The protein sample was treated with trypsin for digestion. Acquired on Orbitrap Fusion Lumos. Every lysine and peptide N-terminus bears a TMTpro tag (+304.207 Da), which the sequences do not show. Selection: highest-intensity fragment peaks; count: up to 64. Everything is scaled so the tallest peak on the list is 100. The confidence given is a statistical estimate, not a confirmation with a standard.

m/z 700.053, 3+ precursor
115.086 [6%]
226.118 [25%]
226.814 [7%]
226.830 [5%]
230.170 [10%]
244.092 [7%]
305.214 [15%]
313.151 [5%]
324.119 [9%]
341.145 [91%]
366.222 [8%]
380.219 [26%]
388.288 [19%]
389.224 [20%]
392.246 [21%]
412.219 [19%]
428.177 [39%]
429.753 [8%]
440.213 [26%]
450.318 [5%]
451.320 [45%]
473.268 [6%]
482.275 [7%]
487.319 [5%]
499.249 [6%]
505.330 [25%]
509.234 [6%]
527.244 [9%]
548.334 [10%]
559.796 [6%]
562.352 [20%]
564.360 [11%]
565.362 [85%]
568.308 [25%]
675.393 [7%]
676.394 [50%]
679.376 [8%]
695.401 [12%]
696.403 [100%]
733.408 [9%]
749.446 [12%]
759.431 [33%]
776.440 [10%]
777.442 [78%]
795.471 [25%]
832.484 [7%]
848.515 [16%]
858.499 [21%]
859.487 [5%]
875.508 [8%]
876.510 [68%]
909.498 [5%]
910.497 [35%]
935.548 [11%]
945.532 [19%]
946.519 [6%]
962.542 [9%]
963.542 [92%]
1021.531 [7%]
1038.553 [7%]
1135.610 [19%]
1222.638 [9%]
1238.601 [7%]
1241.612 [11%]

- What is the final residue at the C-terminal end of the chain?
  That is lysine (K).

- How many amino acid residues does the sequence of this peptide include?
  14 residues long.

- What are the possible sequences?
  - SIGNTVSPQDVMNK	99%

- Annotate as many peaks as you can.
  451.320: y1
565.362: y2
696.403: y3
795.471: y4
910.497: y5
1038.553: y6
1135.610: y7
568.308: y7 2+
1222.638: y8
392.246: b1
505.330: b2
562.352: b3
676.394: b4
777.442: b5
876.510: b6
963.542: b7
548.334: y2-NH3
679.376: y3-NH3
1021.531: y6-NH3
559.796: y7-NH3 2+
487.319: b2-H2O
759.431: b5-H2O
858.499: b6-H2O
859.487: b6-NH3
945.532: b7-H2O
946.519: b7-NH3
749.446: a5
848.515: a6
935.548: a7
226.118: int. PQ
244.092: int. QD
313.151: int. SPQ
341.145: int. PQD
412.219: int. VSPQ
428.177: int. SPQD
440.213: int. PQDV
305.214: tag ion

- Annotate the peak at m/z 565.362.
  The peak at m/z 565.362 is y2: the last 2 residues (NK), charge 1+.

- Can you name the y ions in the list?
  y1, y2, y3, y4, y5, y6, y7 and y8.

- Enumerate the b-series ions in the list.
  b1, b2, b3, b4, b5, b6 and b7.

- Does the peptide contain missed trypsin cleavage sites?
  Count: 0.